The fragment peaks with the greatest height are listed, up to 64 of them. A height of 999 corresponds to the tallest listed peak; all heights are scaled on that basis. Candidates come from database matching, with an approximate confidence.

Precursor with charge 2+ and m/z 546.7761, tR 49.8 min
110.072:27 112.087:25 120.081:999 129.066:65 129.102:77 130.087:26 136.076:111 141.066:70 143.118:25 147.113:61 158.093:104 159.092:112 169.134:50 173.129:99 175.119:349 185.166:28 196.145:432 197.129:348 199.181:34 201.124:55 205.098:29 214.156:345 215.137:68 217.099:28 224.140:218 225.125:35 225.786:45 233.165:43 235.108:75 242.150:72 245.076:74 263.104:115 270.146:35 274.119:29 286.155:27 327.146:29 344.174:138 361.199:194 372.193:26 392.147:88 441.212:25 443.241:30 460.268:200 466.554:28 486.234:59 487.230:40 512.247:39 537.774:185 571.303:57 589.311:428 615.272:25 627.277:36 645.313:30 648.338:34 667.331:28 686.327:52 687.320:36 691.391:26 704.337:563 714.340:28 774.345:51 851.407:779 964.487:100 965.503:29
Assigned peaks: 120.08 -> imm. F, 851.41 -> y6, 704.34 -> y5, 589.31 -> y4, 175.12 -> y1, 214.16 -> a2, 224.14 -> b2-H2O, 460.27 -> y3, 361.20 -> y2, 537.77 -> p-H2O++, 344.17 -> y2-NH3, 263.10 -> internal FD, 159.09 -> imm. W, 158.09 -> y1-NH3, 964.49 -> y7, 392.15 -> internal FDE, 235.11 -> internal FD-CO, 245.08 -> internal DE, 242.15 -> b2, 486.23 -> b4-H2O, 571.30 -> y4-H2O, 686.33 -> y5-H2O, 225.13 -> b2-NH3, 443.24 -> y3-NH3, 714.34 -> b6-H2O, 286.16 -> y4-H2O++, 372.19 -> b3-NH3, 112.09 -> imm. R-NH3
Proposed peptides:
  QLFDEVWR - secure, 99%
Modifications: none | Molecular formula: C51H73N13O14 | Calculated mass: 1091.5400 Da | Precursor mass error: -2.1 ppm | Explained intensity: 71% | Bond coverage: 7 of 7 | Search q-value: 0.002 | Observed mass: 1091.538 Da | Order not shown by the fragments: none

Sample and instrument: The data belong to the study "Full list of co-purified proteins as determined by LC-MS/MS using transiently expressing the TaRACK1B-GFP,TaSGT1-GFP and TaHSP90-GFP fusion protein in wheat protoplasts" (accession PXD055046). The specimen is from Triticum aestivum. Sample details: material: protoplasts; genotype: transient expression of TaSGT1-GFP; treatment: bait TaSGT1-GFP; time: 16 h after transfection; extract: immunoprecipitation eluate. Digestion was done with trypsin. The method of fragmentation was HCD.